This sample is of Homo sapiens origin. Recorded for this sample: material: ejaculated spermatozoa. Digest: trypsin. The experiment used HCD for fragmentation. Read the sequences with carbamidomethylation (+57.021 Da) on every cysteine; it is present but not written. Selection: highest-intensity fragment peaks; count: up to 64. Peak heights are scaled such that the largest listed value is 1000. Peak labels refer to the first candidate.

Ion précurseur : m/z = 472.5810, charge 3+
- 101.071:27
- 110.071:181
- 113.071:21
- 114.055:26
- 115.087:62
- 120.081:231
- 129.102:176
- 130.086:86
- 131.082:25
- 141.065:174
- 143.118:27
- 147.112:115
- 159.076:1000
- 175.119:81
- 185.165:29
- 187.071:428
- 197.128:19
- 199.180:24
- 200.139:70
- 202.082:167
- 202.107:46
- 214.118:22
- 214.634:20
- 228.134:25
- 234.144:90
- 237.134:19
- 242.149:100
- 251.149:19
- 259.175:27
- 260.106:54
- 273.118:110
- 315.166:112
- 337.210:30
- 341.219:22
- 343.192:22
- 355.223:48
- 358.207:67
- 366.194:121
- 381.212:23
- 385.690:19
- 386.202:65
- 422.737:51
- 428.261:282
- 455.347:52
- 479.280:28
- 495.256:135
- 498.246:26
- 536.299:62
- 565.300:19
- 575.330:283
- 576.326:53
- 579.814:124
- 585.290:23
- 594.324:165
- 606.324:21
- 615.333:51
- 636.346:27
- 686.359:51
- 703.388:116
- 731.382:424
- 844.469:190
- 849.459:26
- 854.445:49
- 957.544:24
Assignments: 110.071 (Imm-H), 120.081 (Imm-F), 129.102 (y1-18), 130.086 (y1-17), 147.112 (y1), 159.076 (a2), 187.071 (b2), 200.139 (int NL-28), 202.082 (int SN), 214.118 (int VN), 228.134 (int NL), 234.144 (y2), 237.134 (int HV), 251.149 (int IH), 273.118 (int ASN), 315.166 (int SNL), 341.219 (int NLI), 366.194 (y6^2), 381.212 (y3), 386.202 (int ASNL), 422.737 (y7^2), 479.280 (y8^2), 495.256 (y4), 498.246 (int HVNF), 536.299 (y9^2), 579.814 (y10^2), 594.324 (y5), 606.324 (y11-18^2), 615.333 (y11^2), 731.382 (y6), 844.469 (y7), 957.544 (y8)
Sequence: DAASNLIHVNFSK
Confidence: almost certain, 99%
Alternatives: none found
Molecular formula: C62H98N18O20; Backbone bonds with an ion: 11 of 12; Source protein: Dynein axonemal heavy chain 17 (DNAH17, Q9UFH2); Organism: Homo sapiens; Order not shown by the fragments: D1-A2